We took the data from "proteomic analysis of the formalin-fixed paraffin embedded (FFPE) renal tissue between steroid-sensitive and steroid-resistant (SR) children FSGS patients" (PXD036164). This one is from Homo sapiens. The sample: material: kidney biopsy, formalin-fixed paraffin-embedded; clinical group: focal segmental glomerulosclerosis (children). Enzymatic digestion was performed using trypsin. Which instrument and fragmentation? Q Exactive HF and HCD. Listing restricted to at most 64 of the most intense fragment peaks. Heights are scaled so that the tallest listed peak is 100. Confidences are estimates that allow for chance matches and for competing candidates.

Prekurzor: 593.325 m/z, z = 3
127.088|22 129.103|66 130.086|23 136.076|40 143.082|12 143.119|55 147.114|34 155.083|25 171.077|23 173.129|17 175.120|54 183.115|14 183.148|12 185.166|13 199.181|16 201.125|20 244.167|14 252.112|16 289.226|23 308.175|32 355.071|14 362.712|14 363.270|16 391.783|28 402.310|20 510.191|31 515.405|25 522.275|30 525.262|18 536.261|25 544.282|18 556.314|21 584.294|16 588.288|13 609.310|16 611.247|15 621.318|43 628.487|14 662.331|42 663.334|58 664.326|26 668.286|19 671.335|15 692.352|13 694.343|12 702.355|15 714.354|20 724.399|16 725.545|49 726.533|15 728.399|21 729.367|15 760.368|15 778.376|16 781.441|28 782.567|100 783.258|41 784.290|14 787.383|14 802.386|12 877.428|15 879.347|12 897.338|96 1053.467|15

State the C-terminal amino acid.
Lysine (K)

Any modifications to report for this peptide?
Reportable modification: yes; methylation on K15.

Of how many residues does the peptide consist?
16 residues in total.

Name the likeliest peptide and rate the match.
HNEETGDNVGPLIIK[Methyl]K
Reliability: 0.90

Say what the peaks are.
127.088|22 [unknown] 129.103|66 [y1-H2O+] 130.086|23 [y1-NH3+] 136.076|40 [unknown] 143.082|12 [unknown] 143.119|55 [unknown] 147.114|34 [y1+] 155.083|25 [unknown] 171.077|23 [unknown] 173.129|17 [unknown] 175.120|54 [unknown] 183.115|14 [unknown] 183.148|12 [unknown] 185.166|13 [unknown] 199.181|16 [unknown] 201.125|20 [unknown] 244.167|14 [unknown] 252.112|16 [b2+] 289.226|23 [y2+] 308.175|32 [unknown] 355.071|14 [unknown] 362.712|14 [unknown] 363.270|16 [y6++] 391.783|28 [y7++] 402.310|20 [y3+] 510.191|31 [unknown] 515.405|25 [unknown] 522.275|30 [unknown] 525.262|18 [unknown] 536.261|25 [unknown] 544.282|18 [unknown] 556.314|21 [unknown] 584.294|16 [unknown] 588.288|13 [unknown] 609.310|16 [unknown] 611.247|15 [b5+] 621.318|43 [unknown] 628.487|14 [unknown] 662.331|42 [unknown] 663.334|58 [unknown] 664.326|26 [unknown] 668.286|19 [unknown] 671.335|15 [unknown] 692.352|13 [unknown] 694.343|12 [unknown] 702.355|15 [unknown] 714.354|20 [unknown] 724.399|16 [unknown] 725.545|49 [unknown] 726.533|15 [unknown] 728.399|21 [unknown] 729.367|15 [unknown] 760.368|15 [unknown] 778.376|16 [unknown] 781.441|28 [unknown] 782.567|100 [unknown] 783.258|41 [unknown] 784.290|14 [unknown] 787.383|14 [unknown] 802.386|12 [unknown] 877.428|15 [unknown] 879.347|12 [unknown] 897.338|96 [b8+] 1053.467|15 [unknown]

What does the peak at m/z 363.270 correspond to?
It is y6++ at m/z 363.270: the last 6 residues (PLIIKK), charge 2+.

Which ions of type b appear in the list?
b2, b5 and b8.

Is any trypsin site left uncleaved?
No.

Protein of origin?
CDGSH iron-sulfur domain-containing protein 1 (CISD1, Q9NZ45), residues 90 to 105.